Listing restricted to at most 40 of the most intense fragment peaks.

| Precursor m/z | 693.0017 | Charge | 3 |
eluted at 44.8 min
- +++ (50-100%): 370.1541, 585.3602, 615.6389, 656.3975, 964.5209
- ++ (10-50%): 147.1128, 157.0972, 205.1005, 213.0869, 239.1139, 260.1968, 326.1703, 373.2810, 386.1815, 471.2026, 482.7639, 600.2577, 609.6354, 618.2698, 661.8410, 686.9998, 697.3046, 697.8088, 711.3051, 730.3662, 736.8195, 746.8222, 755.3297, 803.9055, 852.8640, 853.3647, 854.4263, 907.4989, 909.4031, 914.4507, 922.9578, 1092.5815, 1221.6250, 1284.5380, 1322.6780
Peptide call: TMHTFHTEGAGGGHAPDIIK (99%)
Formula: C90H137N27O28S | Theoretical neutral mass: 2075.9847 Da | Matched intensity: 89% | Backbone bonds with an ion: 15 of 19 | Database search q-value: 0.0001 | Species: Helicobacter pylori | Order not fixed by the main ion series: T1-M2, G9-A10, P16-D17
Peak annotations:
m/z 147.1128: y_1
m/z 205.1005: a_2
m/z 213.0869: internal PD
m/z 239.1139: internal HT
m/z 260.1968: y_2
m/z 326.1703: internal PDI
m/z 370.1541: b_3
m/z 373.2810: y_3
m/z 386.1815: internal HTF
m/z 471.2026: b_4
m/z 482.7639: y_10^2+
m/z 585.3602: y_5
m/z 600.2577: b_5-H2O
m/z 615.6389: y_18^3+
m/z 618.2698: b_5
m/z 656.3975: y_6
m/z 661.8410: y_14^2+
m/z 686.9998: p-H2O^3+
m/z 711.3051: b_14^2+
m/z 730.3662: y_15^2+
m/z 746.8222: b_15^2+
m/z 755.3297: b_6
m/z 803.9055: y_16^2+
m/z 852.8640: b_17^2+
m/z 853.3647: b_17^2+ isotope
m/z 854.4263: y_17^2+
m/z 907.4989: y_9
m/z 909.4031: b_18^2+
m/z 914.4507: y_18-NH3^2+
m/z 922.9578: y_18^2+
m/z 964.5209: y_10
m/z 1092.5815: y_12
m/z 1221.6250: y_13
m/z 1284.5380: b_13
m/z 1322.6780: y_14

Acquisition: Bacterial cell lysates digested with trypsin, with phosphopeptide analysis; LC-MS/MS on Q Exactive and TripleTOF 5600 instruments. Conditions of this sample: organism: Helicobacter pylori. The peptides result from digestion with trypsin.